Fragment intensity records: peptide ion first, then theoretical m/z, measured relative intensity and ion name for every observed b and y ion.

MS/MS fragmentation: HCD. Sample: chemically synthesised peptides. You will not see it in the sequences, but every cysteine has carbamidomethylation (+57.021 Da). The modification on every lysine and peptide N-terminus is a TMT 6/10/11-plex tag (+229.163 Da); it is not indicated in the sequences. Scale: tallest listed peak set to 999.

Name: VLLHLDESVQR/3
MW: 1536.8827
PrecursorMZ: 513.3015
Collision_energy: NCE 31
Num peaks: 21
175.1190 150 y1
303.1775 30 y2
329.2386 20 b1
346.7365 929 b4++
402.2459 40 y3
403.2785 120 b5++
423.7194 20 y7++
442.3227 220 b2
460.7920 320 b6++
489.2780 170 y4
492.2489 160 y8++
525.3133 130 b7++
548.7909 10 y9++
555.4067 999 b3
568.8293 70 b8++
618.3206 260 y5
682.3928 10 b10++
692.4656 130 b4
733.3475 559 y6
846.4316 360 y7
983.4905 20 y8

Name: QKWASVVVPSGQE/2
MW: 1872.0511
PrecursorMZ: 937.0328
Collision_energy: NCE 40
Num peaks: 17
148.0604 26 y1
276.1190 53 y2
333.1405 53 y3
358.2288 79 b1
420.1725 53 y4
517.2253 302 y5
579.8554 999 b6++
616.2937 26 y6
629.3896 552 b7++
678.9238 66 b8++
715.4867 171 b2
901.5660 131 b3
972.6031 158 b4
1059.6351 289 b5
1158.7035 224 b6
1257.7720 145 b7
1356.8403 39 b8

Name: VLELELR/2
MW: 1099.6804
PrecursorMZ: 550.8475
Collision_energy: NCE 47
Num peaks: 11
175.1190 939 y1
288.2030 819 y2
329.2386 470 b1
417.2456 70 y3
442.3227 350 b2
530.3297 210 y4
571.3653 999 b3
659.3723 60 y5
684.4493 310 b4
772.4564 120 y6
813.4919 190 b5

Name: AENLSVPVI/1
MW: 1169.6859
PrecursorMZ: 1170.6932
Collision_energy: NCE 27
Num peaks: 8
328.2231 20 y3
430.2499 30 b2
544.2928 40 b3
657.3769 120 b4
744.4089 330 b5
843.4774 999 b6
940.5301 20 b7
1039.5985 110 b8

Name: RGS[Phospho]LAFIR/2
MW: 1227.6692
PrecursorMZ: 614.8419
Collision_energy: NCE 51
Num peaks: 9
175.1190 999 y1
288.2030 90 y2
362.1913 10 b4++
386.2713 150 b1
397.7098 10 b5++
435.2714 60 y3
443.2928 40 b2
506.3085 70 y4
619.3926 50 y5

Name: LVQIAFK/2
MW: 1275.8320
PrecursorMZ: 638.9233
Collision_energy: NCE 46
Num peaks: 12
343.2543 999 b1
376.2757 400 y1
442.3227 579 b2
523.3442 310 y2
570.3813 789 b3
594.3813 320 y3
683.4653 200 b4
707.4653 120 y4
754.5024 110 b5
835.5239 60 y5
901.5709 10 b6
934.5923 50 y6

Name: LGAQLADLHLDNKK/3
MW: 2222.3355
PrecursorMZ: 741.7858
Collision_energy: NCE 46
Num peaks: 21
343.2543 430 b1
376.2757 579 y1
400.2757 490 b2
424.2919 150 y3++
471.3128 500 b3
481.8054 30 y4++
538.3474 50 y5++
599.3714 929 b4
606.8769 40 y6++
663.4189 40 y7++
712.4555 310 b5
733.5336 60 y2
756.4509 30 y9++
783.4926 170 b6
847.5765 160 y3
898.5195 999 b7
962.6035 120 y4
1011.6036 130 b8
1075.6876 80 y5
1148.6625 40 b9
1212.7465 30 y6